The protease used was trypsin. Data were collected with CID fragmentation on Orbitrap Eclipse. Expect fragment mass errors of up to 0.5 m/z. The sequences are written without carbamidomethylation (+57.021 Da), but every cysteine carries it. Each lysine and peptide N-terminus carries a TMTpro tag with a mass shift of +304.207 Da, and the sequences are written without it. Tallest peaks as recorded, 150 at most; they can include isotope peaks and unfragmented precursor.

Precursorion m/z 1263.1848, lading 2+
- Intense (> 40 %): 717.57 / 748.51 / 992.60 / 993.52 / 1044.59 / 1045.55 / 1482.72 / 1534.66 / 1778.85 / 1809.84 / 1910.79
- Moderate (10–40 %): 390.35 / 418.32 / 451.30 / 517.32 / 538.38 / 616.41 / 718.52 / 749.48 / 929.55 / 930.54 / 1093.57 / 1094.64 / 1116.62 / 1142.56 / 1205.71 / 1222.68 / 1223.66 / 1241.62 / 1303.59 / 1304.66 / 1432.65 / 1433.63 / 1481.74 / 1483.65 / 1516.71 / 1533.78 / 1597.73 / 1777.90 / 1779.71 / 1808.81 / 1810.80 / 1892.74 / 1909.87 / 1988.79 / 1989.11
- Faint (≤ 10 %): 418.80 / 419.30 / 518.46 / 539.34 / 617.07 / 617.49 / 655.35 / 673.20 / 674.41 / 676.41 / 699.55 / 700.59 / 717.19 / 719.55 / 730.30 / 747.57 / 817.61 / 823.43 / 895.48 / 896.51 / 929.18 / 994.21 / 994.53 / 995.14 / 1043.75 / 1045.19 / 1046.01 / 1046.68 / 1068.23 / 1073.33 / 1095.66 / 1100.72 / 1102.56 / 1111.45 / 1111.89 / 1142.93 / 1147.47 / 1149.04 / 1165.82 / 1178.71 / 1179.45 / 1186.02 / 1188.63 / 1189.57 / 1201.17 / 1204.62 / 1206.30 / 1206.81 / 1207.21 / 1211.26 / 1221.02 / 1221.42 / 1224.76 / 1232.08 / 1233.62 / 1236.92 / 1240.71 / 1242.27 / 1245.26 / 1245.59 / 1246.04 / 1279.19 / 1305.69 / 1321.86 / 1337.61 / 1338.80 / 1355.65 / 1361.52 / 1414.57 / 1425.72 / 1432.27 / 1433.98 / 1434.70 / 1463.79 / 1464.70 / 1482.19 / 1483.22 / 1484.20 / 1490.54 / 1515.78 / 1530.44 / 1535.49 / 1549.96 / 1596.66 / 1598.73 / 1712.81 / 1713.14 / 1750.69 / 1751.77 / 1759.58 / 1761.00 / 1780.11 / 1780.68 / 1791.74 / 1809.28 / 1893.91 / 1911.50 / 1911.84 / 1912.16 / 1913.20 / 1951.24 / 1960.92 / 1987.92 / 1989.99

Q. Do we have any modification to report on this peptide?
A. The answer is no.

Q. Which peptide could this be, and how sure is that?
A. IVVTPDDGSDETPFPISK (0.99)

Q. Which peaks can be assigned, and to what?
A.
- 390.35: a1
- 418.32: b1
- 451.30: y1
- 517.32: b2
- 518.46: b2 iso1
- 538.38: y2
- 539.34: y2 iso1
- 616.41: b3
- 699.55: b4-18
- 717.57: b4
- 748.51: y4
- 749.48: y4 iso1
- 895.48: y5
- 929.55: b6
- 992.60: y6
- 993.52: y6 iso1
- 1044.59: b7
- 1093.57: y7
- 1094.64: y7 iso1
- 1188.63: b9
- 1204.62: y8-18
- 1205.71: y8-17
- 1222.68: y8
- 1303.59: b10
- 1304.66: b10 iso1
- 1337.61: y9
- 1338.80: y9 iso1
- 1432.65: b11
- 1463.79: y11-18
- 1481.74: y11
- 1515.78: b12-18
- 1533.78: b12
- 1596.66: y12
- 1777.90: b14
- 1791.74: y14-17
- 1808.81: y14
- 1909.87: y15
- 1987.92: b16

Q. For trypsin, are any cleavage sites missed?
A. None present.

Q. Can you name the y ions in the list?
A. y1, y2, y4, y5, y6, y7, y8, y9, y11, y12, y14 and y15.